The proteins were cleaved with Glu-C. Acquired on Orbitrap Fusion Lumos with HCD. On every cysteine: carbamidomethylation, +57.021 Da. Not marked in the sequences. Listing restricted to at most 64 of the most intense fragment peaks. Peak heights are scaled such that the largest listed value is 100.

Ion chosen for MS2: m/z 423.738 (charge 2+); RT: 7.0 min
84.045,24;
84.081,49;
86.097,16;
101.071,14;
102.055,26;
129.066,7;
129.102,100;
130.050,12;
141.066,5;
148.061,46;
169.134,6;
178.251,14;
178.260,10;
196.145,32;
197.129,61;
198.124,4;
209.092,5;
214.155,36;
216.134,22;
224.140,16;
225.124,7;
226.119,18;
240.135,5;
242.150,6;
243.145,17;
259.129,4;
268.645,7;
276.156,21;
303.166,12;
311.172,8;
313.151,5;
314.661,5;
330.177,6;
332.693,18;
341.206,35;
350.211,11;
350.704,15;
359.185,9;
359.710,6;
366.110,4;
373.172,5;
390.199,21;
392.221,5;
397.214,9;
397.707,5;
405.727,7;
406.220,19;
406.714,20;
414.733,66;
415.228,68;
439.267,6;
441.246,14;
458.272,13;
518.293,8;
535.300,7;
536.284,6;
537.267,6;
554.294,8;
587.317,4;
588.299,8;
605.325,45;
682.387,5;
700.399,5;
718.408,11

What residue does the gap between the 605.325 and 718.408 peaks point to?
They sit 113.083 apart, and that matches leucine or isoleucine (L/I) (residue mass 113.084).

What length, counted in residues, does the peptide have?
Residue count: 7.

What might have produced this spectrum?
QLSKNKE [99%]

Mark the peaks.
{"84.05": "imm. E-H2O", "84.08": "imm. K-NH3", "86.10": "imm. L/I", "101.07": "a1", "102.06": "imm. E", "130.05": "y1-H2O", "148.06": "y1", "198.12": "SK-H2O internal", "214.16": "a2", "216.13": "SK internal", "224.14": "b2-H2O", "225.12": "b2-NH3", "242.15": "b2", "243.15": "KN internal", "259.13": "y2-NH3", "276.16": "y2", "303.17": "y5++", "311.17": "b3-H2O", "330.18": "SKN internal", "341.21": "b6-H2O++", "350.21": "b6++", "350.70": "y6-H2O++", "359.71": "y6++", "373.17": "y3-NH3", "390.20": "y3", "414.73": "prec-H2O++", "415.23": "prec-NH3++", "439.27": "b4-H2O", "458.27": "SKNK internal", "518.29": "y4", "554.29": "b5-NH3", "587.32": "y5-H2O", "588.30": "y5-NH3", "605.33": "y5", "682.39": "b6-NH3", "700.40": "y6-H2O", "718.41": "y6"}